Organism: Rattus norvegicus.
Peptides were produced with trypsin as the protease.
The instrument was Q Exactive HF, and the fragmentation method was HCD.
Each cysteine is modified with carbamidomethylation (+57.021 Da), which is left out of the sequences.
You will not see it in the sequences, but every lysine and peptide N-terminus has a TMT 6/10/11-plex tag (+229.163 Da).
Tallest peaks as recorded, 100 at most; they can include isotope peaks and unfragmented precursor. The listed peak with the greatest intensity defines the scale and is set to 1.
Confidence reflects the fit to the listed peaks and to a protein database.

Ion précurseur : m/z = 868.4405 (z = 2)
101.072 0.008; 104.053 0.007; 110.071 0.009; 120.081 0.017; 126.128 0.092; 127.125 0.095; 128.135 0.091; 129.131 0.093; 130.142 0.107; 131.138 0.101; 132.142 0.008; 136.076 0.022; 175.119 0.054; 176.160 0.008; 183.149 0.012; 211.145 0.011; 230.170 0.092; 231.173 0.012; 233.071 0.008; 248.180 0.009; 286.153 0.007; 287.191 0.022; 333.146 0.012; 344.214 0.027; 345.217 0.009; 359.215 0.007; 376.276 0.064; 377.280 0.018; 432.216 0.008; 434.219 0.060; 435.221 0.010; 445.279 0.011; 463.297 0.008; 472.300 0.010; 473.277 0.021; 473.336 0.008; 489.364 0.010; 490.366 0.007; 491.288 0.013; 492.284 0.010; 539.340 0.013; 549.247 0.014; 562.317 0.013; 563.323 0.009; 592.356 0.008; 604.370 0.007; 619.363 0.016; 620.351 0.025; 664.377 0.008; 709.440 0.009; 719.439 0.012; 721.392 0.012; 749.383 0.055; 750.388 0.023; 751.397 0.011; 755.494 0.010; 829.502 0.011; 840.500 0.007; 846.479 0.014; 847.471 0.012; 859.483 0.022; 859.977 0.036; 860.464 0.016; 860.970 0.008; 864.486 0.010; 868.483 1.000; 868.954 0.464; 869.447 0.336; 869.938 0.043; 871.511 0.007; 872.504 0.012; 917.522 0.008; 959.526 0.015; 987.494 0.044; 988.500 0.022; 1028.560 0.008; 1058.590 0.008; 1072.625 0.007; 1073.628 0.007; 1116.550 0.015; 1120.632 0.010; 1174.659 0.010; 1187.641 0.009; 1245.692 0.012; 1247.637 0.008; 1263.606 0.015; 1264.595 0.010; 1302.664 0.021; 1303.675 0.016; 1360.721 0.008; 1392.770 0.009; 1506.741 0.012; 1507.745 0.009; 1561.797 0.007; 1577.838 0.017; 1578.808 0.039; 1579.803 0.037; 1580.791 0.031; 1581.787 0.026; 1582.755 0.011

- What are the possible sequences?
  {"GWFEPLVEDMQR": "99%"}

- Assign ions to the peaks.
  130.14 reporter, 131.14 reporter, 127.13 reporter, 129.13 reporter, 230.17 cleaved tag, 126.13 reporter, 128.14 reporter, 434.22 y3+, 749.38 b4+, 175.12 y1+, 987.49 y8+, 620.35 b3+, 750.39 b4+ isotope, 287.19 b1+, 988.50 y8+ isotope, 473.28 b2+, 1302.66 b9+, 120.08 immonium F, 1303.68 b9+ isotope, 1116.55 y9+, 959.53 b6+, 1263.61 y10+, 549.25 y4+, 721.39 a4+, 231.17 cleaved tag isotope, 445.28 a2+, 751.40 b4+ 2nd isotope, 435.22 y3+ isotope, 1187.64 b8+, 101.07 immonium Q, 1058.59 b7+, 132.14 reporter isotope, 592.36 a3+, 104.05 immonium M, 286.15 y2-NH3+

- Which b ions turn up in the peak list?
  b1, b2, b3, b4, b6, b7, b8 and b9.